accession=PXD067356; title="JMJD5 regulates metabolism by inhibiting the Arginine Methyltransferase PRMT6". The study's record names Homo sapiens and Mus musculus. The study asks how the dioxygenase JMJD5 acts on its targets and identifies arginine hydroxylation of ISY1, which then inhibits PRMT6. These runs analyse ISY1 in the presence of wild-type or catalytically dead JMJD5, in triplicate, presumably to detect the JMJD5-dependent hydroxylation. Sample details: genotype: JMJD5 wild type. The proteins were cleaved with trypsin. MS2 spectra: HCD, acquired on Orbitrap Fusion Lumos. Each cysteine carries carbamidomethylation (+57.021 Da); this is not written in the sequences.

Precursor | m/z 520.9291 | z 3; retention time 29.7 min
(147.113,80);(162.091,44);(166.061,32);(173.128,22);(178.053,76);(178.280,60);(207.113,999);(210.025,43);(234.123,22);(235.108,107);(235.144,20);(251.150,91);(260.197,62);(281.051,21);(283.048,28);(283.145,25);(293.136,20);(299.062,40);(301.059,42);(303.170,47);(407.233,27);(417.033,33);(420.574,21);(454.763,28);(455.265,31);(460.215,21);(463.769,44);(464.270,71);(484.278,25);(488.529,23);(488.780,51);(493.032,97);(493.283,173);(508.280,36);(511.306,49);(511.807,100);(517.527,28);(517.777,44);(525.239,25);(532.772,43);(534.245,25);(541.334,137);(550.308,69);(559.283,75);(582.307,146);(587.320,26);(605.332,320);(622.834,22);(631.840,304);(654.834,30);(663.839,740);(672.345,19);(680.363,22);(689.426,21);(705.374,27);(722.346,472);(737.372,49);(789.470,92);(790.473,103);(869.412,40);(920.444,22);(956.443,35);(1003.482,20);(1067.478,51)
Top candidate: SFYVRSTDPTM[Oxidation]IK - confident
Modified residues: oxidation on M11 | Formula: C69H109N17O22S | Calculated monoisotopic mass: 1559.7654 Da | Error: +0.1 ppm | Share of listed intensity explained: 58% | Bonds covered: 9 of 12 | Precursor neutral mass: 1559.765 Da
Marked peaks:
a2	207.113
y11^2	663.839
y5	605.332
y11-CH4SO^2	631.840
y10^2	582.307
y5-CH4SO	541.334
b2	235.108
y1	147.113
y10-CH4SO^2	550.308
y2	260.197
y12^2	737.372
y5^2	303.170
y9^2	532.772
y4	508.280
b8	956.443
y11-H2O^2	654.834
y3	407.233
y12-CH4SO^2	705.374
y5-H2O	587.320
int(RSTD)	460.215